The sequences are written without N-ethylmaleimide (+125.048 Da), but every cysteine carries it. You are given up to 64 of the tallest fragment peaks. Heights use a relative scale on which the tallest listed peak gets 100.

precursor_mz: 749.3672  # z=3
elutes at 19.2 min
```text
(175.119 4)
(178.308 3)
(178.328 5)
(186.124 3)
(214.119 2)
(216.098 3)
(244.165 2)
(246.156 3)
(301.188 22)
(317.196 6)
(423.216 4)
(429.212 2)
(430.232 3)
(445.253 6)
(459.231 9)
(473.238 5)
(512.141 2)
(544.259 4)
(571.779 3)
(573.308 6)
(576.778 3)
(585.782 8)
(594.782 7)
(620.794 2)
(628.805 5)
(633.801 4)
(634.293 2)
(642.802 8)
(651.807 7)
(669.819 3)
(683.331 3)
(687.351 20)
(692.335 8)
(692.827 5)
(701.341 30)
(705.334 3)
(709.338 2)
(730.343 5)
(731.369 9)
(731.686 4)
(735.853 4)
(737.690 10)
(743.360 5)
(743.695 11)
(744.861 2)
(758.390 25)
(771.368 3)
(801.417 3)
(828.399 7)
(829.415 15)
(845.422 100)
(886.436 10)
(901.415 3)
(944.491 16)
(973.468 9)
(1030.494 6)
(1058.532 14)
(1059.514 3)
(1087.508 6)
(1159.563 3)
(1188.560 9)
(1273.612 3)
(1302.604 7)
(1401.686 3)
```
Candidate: GASSRPSSVGSGGTNVSANQQAAR (confidence 0.99)
Modified residues: none; Calculated monoisotopic mass: 2245.0795 Da; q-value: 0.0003; Protein: BY PROTMAP: gi|342319728|gb|EGU11675.1| Proteasome subunit alpha type [Rhodotorula glutinis ATCC 204091] (FGENESH: predicted gene_6.402, A0A0K3CCZ4); Observed mass: 2245.080 Da; Order not fixed by the main ion series: G1-A2, S4-R5, P6-S8
Fragment assignments: 175.119 y1, 246.156 y2, 317.196 y3, 445.253 y4, 573.308 y5, 687.351 y6, 758.390 y7, 845.422 y8, 423.216 y8 2+, 944.491 y9, 1058.532 y10, 1273.612 y13, 709.338 y15 2+, 1059.514 y22 2+, 216.098 b3, 459.231 b5, 730.343 b8, 829.415 b9, 886.436 b10, 973.468 b11, 1030.494 b12, 1087.508 b13, 544.259 b13 2+, 1188.560 b14, 594.782 b14 2+, 1302.604 b15, 651.807 b15 2+, 1401.686 b16, 701.341 b16 2+, 744.861 b17 2+, 901.415 b20 2+, 828.399 y8-NH3, 571.779 y11-NH3 2+, 628.805 y13-NH3 2+, 585.782 b14-H2O 2+, 642.802 b15-H2O 2+, 692.335 b16-H2O 2+, 692.827 b16-NH3 2+, 735.853 b17-H2O 2+, 771.368 b18-H2O 2+, 801.417 a9, 743.360 precursor-H2O 3+, 743.695 precursor-NH3 3+, 186.124 int(NV-CO), 214.119 int(NV)

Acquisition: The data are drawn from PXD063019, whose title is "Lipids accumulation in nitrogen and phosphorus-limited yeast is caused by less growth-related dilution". Organisms in this study: Yarrowia lipolytica and Rhodotorula toruloides. Conditions of this sample: strain: IFO0880; material: cells; method: label-free data-dependent acquisition, Orbitrap Fusion Lumos. Digestion: trypsin. Which fragmentation method? HCD.